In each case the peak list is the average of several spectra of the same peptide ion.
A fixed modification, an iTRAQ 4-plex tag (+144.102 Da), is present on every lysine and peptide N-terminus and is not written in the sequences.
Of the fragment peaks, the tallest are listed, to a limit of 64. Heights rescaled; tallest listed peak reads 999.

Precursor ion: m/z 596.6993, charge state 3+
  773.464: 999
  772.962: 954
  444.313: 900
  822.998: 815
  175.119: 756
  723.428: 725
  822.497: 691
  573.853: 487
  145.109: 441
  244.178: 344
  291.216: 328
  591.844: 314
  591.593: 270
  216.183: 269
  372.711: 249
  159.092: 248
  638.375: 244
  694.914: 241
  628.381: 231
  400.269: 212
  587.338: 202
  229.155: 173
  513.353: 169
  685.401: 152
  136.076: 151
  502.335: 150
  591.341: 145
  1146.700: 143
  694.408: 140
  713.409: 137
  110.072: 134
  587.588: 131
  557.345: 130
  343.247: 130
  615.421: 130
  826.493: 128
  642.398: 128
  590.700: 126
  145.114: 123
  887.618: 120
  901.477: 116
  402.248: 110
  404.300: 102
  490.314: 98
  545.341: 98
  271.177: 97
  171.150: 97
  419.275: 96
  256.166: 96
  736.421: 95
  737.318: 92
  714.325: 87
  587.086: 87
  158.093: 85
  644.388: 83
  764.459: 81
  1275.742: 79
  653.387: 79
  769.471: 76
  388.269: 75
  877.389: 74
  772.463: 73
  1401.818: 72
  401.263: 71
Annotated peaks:
175.12: y1+
502.34: y4+
615.42: y5+
887.62: y6+
444.31: y6++
545.34: y8++
1146.70: y9+
573.85: y9++
1275.74: y10+
638.38: y10++
694.91: y11++
723.43: y12++
772.96: y13++
244.18: b1+
343.25: b2+
400.27: b3+
513.35: b4+
642.40: b5+
901.48: b8+
587.34: b9++
694.41: b11++
158.09: y1-NH3+
271.18: y2-NH3+
685.40: b11-H2O++
216.18: a1+
590.70: p-H2O+++
145.11: cleaved tag
773.46: y13++ isotope
Top candidate: VVGLEGSDKLTILR
Certainty: confident
Next best: -
Calculated mass: 1787.0760 Da; Intensity explained: 59%; Cleavages seen: 11 of 13

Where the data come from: The specimen is from Plasmodium falciparum. The data were collected using HCD fragmentation.